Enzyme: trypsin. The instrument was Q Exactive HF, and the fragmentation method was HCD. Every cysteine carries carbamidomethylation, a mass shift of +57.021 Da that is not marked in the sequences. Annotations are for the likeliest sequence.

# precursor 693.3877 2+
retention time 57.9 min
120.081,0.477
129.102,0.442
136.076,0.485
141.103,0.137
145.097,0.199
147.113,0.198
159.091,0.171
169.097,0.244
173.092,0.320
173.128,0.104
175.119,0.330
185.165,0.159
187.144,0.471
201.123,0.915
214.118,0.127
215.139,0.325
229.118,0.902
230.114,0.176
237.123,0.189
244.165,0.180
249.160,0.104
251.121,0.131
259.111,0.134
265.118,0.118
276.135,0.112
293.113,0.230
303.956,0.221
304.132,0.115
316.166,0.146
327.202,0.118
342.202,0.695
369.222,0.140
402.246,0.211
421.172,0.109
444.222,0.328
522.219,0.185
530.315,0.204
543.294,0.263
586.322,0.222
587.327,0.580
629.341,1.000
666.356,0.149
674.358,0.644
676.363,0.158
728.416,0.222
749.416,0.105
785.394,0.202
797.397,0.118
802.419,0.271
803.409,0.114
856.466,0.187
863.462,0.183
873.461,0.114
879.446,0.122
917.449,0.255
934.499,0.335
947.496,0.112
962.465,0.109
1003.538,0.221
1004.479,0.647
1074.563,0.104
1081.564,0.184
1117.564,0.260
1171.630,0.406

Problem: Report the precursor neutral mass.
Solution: 1384.761 Da, obtained as 2 × (m/z − 1.00728).

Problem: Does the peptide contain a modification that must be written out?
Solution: Modifications to report: none.

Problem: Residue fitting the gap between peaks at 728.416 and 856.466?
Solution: gap=128.050; residue=glutamine (Q); residue mass=128.059

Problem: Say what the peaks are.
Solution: 175.119 -> y1 | 369.222 -> y3 | 629.341 -> y5 | 728.416 -> y6 | 856.466 -> y7 | 1003.538 -> y8 | 1074.563 -> y9 | 1171.630 -> y10 | 586.322 -> y10++ | 215.139 -> b2 | 187.144 -> a2 | 316.166 -> internal-PAF | 444.222 -> internal-PAFQ | 543.294 -> internal-PAFQV | 120.081 -> imm. F | 136.076 -> imm. Y

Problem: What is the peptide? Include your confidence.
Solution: TLPAFQVPYPPR
Match probability: 99%
Looks chimeric with: DLLVTGAYEISDQSGGAGGLR (3+, m/z 693.69): 229.118 -> b2 | 342.202 -> b3 | 402.246 -> y4 | 587.327 -> y7 | 674.358 -> y8 | 802.419 -> y9 | 917.449 -> y10 | 1004.479 -> y11 | 1117.564 -> y12